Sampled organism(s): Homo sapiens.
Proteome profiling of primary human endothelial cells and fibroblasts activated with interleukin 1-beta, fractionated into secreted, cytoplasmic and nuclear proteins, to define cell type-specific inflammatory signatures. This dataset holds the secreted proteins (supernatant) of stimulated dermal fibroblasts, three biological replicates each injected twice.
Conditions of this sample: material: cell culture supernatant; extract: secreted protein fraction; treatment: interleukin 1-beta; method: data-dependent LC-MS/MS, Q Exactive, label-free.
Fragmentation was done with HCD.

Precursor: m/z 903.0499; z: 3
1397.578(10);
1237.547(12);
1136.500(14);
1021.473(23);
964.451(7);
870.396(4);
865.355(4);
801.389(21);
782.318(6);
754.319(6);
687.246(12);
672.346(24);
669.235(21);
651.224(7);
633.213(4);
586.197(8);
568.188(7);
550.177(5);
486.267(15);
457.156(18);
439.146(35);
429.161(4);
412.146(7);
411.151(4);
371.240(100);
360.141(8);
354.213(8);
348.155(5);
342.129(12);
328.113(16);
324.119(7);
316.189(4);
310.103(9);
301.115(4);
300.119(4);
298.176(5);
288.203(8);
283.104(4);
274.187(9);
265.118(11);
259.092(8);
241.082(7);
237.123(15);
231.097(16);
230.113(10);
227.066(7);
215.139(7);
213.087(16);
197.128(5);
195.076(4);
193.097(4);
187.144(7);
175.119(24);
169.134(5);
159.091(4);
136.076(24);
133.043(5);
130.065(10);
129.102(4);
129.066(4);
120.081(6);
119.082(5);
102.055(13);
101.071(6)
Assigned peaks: y3 (371.240), y5 (672.346), y1 (175.119), imm(Y) (136.076), y8 (1021.473), y6 (801.389), b4-NH3 (457.156), internal-TE (231.097), internal-DP (213.087), b3-NH3 (328.113), internal-TY-CO (237.123), y4 (486.267), y9 (1136.500), imm(E) (102.055), y10 (1237.547), internal-TEE-H2O (342.129), b6-NH3 (687.246), internal-TY (265.118), internal-TQ (230.113), y11 (1397.578), y2 (274.187), internal-EE (259.092), internal-TEE (360.141), y3-NH3 (354.213), b5-NH3 (586.197), internal-TI-CO (187.144), internal-EE-H2O (241.082), b2-NH3 (227.066), internal-TI (215.139), y7 (964.451), y12-H2O(2+) (754.319), a1 (101.071), imm(C(cam)) (133.043), internal-PV (197.128), internal-PV-CO (169.134), internal-TIT-H2O (298.176), imm(W) (159.091), internal-TIT (316.189)
Peptide call: QDTEETITYTQC[Carbamidomethyl]TDGYEWDPVR [0.99]
Modifications: carbamidomethylation on C12
Molecular formula: C115H167N29O45S
Theoretical neutral mass: 2706.1392 Da
Share of listed intensity explained: 74%
Source protein: EGF-containing fibulin-like extracellular matrix protein 1 (EFEMP1, Q12805)
Location: 18-39
Measured neutral mass: 2706.128 Da